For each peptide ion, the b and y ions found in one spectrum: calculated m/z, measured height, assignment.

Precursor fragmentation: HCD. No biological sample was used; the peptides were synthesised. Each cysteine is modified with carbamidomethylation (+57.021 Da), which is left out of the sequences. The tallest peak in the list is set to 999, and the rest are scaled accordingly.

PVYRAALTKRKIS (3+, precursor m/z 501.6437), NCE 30
106.050 120 = y1,
197.128 130 = b2,
219.134 30 = y2,
316.216 40 = y5++,
329.687 160 = b6++,
366.740 90 = y6++,
386.229 80 = b7++,
423.282 60 = y7++,
436.753 60 = b8++,
503.330 40 = y4,
572.370 40 = y10++,
578.851 30 = b10++,
631.425 110 = y5,
642.899 190 = b11++,
653.901 999 = y11++,
658.367 110 = b6,
699.441 110 = b12++,
703.436 869 = y12++,
732.473 180 = y6,
771.451 110 = b7,
845.557 30 = y7

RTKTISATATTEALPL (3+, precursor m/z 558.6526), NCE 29
132.102 10 = y1,
229.155 999 = y2,
342.239 20 = y3,
465.772 10 = b9++,
516.296 20 = b10++,
566.820 20 = b11++,
631.341 130 = b12++,
666.859 190 = b13++,
723.402 30 = b14++,
930.537 20 = b9,
1031.584 10 = b10,
1332.712 20 = b13

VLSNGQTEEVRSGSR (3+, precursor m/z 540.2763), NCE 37
175.119 40 = y1,
213.160 90 = b2,
319.172 10 = y3,
331.191 60 = y6++,
395.712 30 = y7++,
406.204 40 = y4,
460.233 20 = y8++,
510.757 80 = y9++,
574.786 40 = y10++,
603.297 170 = y11++,
660.319 180 = y12++,
703.835 999 = y13++,
760.377 150 = y14++

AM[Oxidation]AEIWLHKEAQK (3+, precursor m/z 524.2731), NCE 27
147.113 30 = y1,
219.080 150 = b2,
290.117 40 = b3,
346.208 10 = y3,
370.706 20 = y6++,
419.159 20 = b4,
427.248 20 = y7++,
475.251 20 = y4,
520.288 60 = y8++,
576.830 100 = y9++,
603.346 30 = y5,
641.351 140 = y10++,
676.870 999 = y11++,
740.405 50 = y6,
750.387 70 = y12++,
853.489 20 = y7

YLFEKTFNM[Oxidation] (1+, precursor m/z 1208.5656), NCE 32
277.155 919 = b2,
280.096 190 = y2,
424.223 549 = b3,
553.266 440 = b4,
656.307 490 = y5,
681.361 310 = b5,
782.408 999 = b6,
785.350 170 = y6,
929.477 290 = b7,
932.418 220 = y7,
1043.520 220 = b8

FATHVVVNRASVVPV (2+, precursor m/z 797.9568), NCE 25
215.139 569 = y2,
314.207 80 = y3,
457.219 50 = b4,
548.307 20 = b10++,
556.288 120 = b5,
591.823 70 = b11++,
638.380 50 = y12++,
641.357 320 = b12++,
655.356 60 = b6,
688.904 30 = y13++,
690.891 999 = b13++,
739.417 30 = b14++,
754.425 30 = b7,
841.489 30 = y8,
940.557 50 = y9,
1039.626 150 = y10,
1138.694 50 = y11,
1281.706 60 = b12,
1380.775 250 = b13

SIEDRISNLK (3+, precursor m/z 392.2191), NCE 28
147.113 100 = y1,
201.123 50 = b2,
260.197 30 = y2,
365.732 60 = y6++,
423.246 110 = y7++,
461.272 20 = y4,
487.767 999 = y8++,
544.309 110 = y9++,
574.356 10 = y5,
601.294 20 = b5

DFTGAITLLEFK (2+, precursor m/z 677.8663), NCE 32
147.113 154 = y1,
263.103 794 = b2,
294.181 563 = y2,
364.150 179 = b3,
421.172 77 = b4,
423.224 307 = y3,
492.209 230 = b5,
536.308 384 = y4,
605.293 26 = b6,
649.392 307 = y5,
750.440 999 = y6,
863.524 743 = y7,
934.561 307 = y8,
991.582 845 = y9,
1092.630 640 = y10

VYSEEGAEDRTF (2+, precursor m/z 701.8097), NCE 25
166.086 20 = y1,
263.139 440 = b2,
267.134 40 = y2,
350.171 130 = b3,
423.235 60 = y3,
462.707 30 = y8++,
479.214 60 = b4,
527.228 20 = y9++,
538.262 130 = y4,
568.746 20 = b10++,
570.744 130 = y10++,
608.256 90 = b5,
619.270 80 = b11++,
652.276 170 = y11++,
665.278 20 = b6,
667.305 180 = y5,
736.315 40 = b7,
738.342 130 = y6,
795.363 599 = y7,
865.357 20 = b8,
924.406 360 = y8,
1053.448 190 = y9,
1136.485 40 = b10,
1140.480 999 = y10,
1303.544 70 = y11

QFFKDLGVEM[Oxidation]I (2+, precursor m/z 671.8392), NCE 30
132.102 240 = y1,
276.134 460 = b2,
279.137 999 = y2,
408.180 260 = y3,
423.203 120 = b3,
468.253 50 = b8++,
507.248 40 = y4,
532.774 90 = b9++,
551.298 100 = b4,
564.270 100 = y5,
666.325 190 = b5,
779.409 280 = b6,
792.381 30 = y7,
836.430 350 = b7,
920.476 180 = y8,
935.499 529 = b8,
1064.541 490 = b9,
1067.544 150 = y9,
1211.577 150 = b10,
1214.613 40 = y10

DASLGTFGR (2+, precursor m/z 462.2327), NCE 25
187.071 230 = b2,
232.140 20 = y2,
274.103 240 = b3,
325.685 20 = y6++,
379.209 70 = y3,
387.187 20 = b4,
480.257 120 = y4,
537.278 999 = y5,
650.362 240 = y6,
737.394 310 = y7

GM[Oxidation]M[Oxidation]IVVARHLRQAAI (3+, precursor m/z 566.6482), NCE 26
132.102 50 = y1,
205.064 300 = b2,
352.100 166 = b3,
465.184 67 = b4,
482.794 33 = y8++,
518.312 117 = y9++,
558.336 17 = y5,
564.252 33 = b5,
567.846 300 = y10++,
617.381 583 = y11++,
673.923 450 = y12++,
747.440 999 = y13++,
783.921 67 = b14++

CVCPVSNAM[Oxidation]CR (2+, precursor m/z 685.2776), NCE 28
175.119 30 = y1,
260.106 490 = b2,
335.150 20 = y2,
420.137 539 = b3,
475.713 90 = y8++,
482.185 30 = y3,
553.222 50 = y4,
555.728 559 = y9++,
616.258 40 = b5,
667.265 60 = y5,
703.290 20 = b6,
754.297 290 = y6,
853.365 50 = y7,
950.418 999 = y8,
1110.449 440 = y9

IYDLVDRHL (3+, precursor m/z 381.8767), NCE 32
132.102 60 = y1,
213.135 10 = y3++,
269.161 180 = y2,
270.648 10 = y4++,
277.155 10 = b2,
320.182 100 = y5++,
376.724 120 = y6++,
392.182 100 = b3,
425.262 300 = y3,
434.238 80 = y7++,
515.769 50 = y8++,
540.289 669 = y4,
604.334 20 = b5,
639.357 999 = y5,
752.441 480 = y6,
867.468 460 = y7